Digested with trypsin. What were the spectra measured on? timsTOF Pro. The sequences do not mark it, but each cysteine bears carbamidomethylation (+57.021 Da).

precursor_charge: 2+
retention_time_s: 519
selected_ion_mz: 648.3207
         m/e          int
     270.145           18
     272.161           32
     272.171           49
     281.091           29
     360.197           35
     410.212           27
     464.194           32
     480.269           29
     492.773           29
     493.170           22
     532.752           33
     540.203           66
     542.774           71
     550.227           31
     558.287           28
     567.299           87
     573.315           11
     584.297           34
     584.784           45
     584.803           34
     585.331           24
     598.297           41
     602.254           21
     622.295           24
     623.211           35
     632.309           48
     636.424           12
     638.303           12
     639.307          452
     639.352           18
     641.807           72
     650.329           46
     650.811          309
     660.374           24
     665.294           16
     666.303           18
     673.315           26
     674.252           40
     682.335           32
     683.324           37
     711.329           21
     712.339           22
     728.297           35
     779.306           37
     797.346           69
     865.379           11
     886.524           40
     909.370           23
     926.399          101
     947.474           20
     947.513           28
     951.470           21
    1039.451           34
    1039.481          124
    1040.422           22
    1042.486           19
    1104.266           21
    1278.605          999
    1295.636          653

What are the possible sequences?
QKLEDDSAHPR
Estimated confidence: 99%

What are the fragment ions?
272.171 y(2), 480.269 y(4), 567.299 y(5), 584.297 y(10)++, 584.803 y(10)++ isotope, 639.307 p-H2O++, 665.294 y(6)-NH3, 682.335 y(6), 711.329 b(6)-H2O, 797.346 y(7), 909.370 y(8)-NH3, 926.399 y(8), 1039.481 y(9), 1295.636 p

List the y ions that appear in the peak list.
y2, y4, y5, y6, y7, y8, y9 and y10.

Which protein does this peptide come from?
Two-component response regulator kdpE (kdpE, A0A0H3C8M3), residues 205 to 215.